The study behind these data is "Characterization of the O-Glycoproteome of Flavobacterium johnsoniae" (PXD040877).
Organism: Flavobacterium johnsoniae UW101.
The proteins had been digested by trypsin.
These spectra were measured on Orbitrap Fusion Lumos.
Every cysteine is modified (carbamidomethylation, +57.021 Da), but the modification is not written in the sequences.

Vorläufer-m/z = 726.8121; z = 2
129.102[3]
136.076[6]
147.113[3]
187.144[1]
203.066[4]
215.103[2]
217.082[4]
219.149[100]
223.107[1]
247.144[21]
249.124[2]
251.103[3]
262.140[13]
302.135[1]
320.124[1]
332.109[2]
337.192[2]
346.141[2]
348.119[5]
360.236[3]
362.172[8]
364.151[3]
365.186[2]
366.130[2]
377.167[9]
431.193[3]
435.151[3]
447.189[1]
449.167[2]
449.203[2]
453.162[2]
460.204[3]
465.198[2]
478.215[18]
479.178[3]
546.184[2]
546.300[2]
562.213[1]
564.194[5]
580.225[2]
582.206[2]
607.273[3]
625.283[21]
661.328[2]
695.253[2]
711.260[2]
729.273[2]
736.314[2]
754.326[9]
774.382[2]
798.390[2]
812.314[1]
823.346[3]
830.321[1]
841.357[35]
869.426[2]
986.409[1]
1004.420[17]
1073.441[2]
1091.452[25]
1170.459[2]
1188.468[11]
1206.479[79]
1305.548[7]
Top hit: FVDSYSEFTDDK [confident]
Precursor error: +0.3 ppm
Protein match: Hypothetical lipoprotein (Fjoh_1606, A5FJI1)
Protein positions: 71-82
Neutral mass: 1451.610 Da
Assignments: 219.149 a2, 1206.479 y10, 841.357 y7, 1091.452 y9, 247.144 b2, 625.283 y5, 478.215 y4, 1004.420 y8, 262.140 y2, 1188.468 y10-H2O, 754.326 y6, 377.167 y3, 362.172 b3, 1305.548 y11, 136.076 immonium Y, 348.119 internal DSY-H2O, 217.082 internal SE, 203.066 internal DS, 364.151 internal SEF, 479.178 internal FTDD, 607.273 y5-H2O, 147.113 y1, 129.102 y1-H2O, 460.204 y4-H2O, 431.193 b4-H2O, 823.346 y7-H2O, 251.103 internal SY, 736.314 y6-H2O, 249.124 internal FT, 449.203 b4, 366.130 internal DSY, 1073.441 y9-H2O, 215.103 internal VD, 346.141 internal SEF-H2O, 332.109 internal TDD, 453.162 internal DSYS, 465.198 internal VDSY, 302.135 internal VDS, 986.409 y8-H2O, 223.107 internal SY-CO